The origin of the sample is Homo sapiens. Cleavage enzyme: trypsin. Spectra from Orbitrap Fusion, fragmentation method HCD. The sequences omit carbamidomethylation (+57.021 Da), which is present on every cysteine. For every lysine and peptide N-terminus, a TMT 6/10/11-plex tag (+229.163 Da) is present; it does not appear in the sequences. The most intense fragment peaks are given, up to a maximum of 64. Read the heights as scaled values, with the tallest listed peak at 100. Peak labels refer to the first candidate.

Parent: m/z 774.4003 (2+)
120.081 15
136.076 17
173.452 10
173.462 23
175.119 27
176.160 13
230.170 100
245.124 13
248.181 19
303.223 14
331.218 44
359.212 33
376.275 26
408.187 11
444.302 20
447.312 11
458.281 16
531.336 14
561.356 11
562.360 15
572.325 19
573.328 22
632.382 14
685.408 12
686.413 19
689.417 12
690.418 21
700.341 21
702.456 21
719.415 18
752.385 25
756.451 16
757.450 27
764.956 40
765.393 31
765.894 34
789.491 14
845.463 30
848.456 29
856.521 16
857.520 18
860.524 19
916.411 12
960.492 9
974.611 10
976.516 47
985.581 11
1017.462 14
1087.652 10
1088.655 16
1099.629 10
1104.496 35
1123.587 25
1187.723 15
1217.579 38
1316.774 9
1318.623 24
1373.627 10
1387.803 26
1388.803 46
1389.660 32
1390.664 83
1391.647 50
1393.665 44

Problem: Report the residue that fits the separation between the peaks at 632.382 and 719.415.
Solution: The gap comes to 87.033. The residue that fits is serine (S), residue mass 87.032.

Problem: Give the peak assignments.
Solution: 175.119 [y1 +R]; 700.341 [y5]; 916.411 [y7 +SE]; 1017.462 [y8 +T]; 1104.496 [y9 +S]; 1217.579 [y10 +L]; 331.218 [b1 +T]; 444.302 [b2 +L]; 531.336 [b3 +S]; 632.382 [b4 +T]; 719.415 [b5 +S]; 848.456 [b6 +E]; 976.516 [b7 +Q]; 1123.587 [b8 +F]; 245.124 [y2-NH3]; 408.187 [y3-NH3]; 303.223 [a1]; 765.393 [p-H2O++]; 120.081 [imm F]; 136.076 [imm Y]; 230.170 [cleaved tag]; 765.894 [p-H2O++ 13C]

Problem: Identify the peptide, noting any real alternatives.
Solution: TLSTSEQFYSR (very high)

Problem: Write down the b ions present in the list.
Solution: b1, b2, b3, b4, b5, b6, b7 and b8.

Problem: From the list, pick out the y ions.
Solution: y1, y5, y7, y8, y9 and y10.

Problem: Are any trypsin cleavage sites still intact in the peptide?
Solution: None were missed.

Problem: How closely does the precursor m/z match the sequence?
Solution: The error is +2.0 ppm, given a calculated m/z of 774.3988.